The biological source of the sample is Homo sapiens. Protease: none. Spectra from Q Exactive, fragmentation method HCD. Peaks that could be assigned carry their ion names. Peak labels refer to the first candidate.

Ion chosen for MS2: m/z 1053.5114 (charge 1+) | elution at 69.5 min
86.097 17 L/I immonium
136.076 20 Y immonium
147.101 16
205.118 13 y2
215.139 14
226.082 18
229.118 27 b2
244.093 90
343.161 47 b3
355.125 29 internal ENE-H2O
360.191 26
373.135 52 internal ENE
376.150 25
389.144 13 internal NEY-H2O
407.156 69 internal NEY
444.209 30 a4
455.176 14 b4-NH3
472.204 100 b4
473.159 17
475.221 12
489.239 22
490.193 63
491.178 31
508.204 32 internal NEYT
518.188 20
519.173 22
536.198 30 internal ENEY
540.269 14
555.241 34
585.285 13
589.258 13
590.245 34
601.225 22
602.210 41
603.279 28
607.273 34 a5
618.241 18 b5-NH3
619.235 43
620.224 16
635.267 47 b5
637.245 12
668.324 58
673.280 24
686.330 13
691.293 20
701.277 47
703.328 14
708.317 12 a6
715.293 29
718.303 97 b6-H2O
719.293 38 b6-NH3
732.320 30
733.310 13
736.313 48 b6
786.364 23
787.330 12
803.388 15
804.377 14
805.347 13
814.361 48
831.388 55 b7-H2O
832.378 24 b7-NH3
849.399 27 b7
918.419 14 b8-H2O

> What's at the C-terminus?
Valine (V).

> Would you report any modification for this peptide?
No, none.

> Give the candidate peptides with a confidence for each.
#1 VENEYTISV, 98%

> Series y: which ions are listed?
y2.

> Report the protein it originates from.
Phosphoinositide 3-kinase adapter protein 1 (PIK3AP1, Q6ZUJ8), residues 226 to 234.

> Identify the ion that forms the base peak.
The ion at m/z 472.204 is b4, corresponding to the first 4 residues (VENE), charge 1+.